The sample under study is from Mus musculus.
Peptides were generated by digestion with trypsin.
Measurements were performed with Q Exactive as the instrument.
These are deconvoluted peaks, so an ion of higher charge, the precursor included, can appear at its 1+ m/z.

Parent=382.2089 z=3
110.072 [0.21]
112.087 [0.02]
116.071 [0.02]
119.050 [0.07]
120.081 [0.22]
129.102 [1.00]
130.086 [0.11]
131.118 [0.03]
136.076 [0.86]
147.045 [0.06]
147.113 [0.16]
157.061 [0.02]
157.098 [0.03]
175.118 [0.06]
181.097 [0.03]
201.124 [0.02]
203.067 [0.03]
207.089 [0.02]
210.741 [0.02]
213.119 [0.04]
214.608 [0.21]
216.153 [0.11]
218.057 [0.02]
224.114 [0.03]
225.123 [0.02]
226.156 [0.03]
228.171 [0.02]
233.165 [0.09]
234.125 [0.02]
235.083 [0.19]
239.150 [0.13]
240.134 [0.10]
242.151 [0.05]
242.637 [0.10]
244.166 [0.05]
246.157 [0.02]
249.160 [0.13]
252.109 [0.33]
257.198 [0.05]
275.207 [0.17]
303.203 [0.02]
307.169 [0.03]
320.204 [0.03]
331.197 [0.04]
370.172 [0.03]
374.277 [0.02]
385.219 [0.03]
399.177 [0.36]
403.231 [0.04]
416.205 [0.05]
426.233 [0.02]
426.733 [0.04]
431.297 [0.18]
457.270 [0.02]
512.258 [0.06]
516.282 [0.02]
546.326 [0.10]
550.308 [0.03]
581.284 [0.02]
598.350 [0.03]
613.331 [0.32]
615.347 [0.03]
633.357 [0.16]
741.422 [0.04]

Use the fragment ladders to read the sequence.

Precursor m/z 382.2089, charge 3+, neutral mass 1143.605 Da.

For the y series, read from the C-terminus and start from water plus a proton (19.018):
y1 147.113: +128.095 = K
y2 275.207: +128.094 = K
y3 374.277: +99.070 = V
y4 431.297: +57.020 = G
y5 546.326: +115.029 = D
y6 633.357: +87.031 = S
MH+ - last y ion: 511.26 = residues left unassigned

For the b series, read from the N-terminus and start from a proton (1.007):
b2 252.109: +251.102 = possibly H + N (order not shown)
b3 399.177: +147.068 = F
b4 512.258: +113.081 = L/I

Reading, N- to C-terminus: <gap 251.102>FLSDGVKK (unresolved stretches are given as masses). L is written for L/I.

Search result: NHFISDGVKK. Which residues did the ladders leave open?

NH accounts for the 251.102 gap (calc. 251.102).
Its calculated mass is 1143.604 Da, and the precursor gives 1143.605.

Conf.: almost certain, 99%
Identified fragments: 129.102 [y1-H2O], 399.177 [b3], 252.109 [b2], 120.081 [immonium F], 110.072 [immonium H], 235.083 [b2-NH3], 431.297 [y4], 275.207 [y2], 147.113 [y1], 633.357 [y6], 130.086 [y1-NH3], 216.153 [y4++], 546.326 [y5], 512.258 [b4], 257.198 [y2-H2O], 615.347 [y6-H2O], 224.114 [a2], 581.284 [b5-H2O], 374.277 [y3]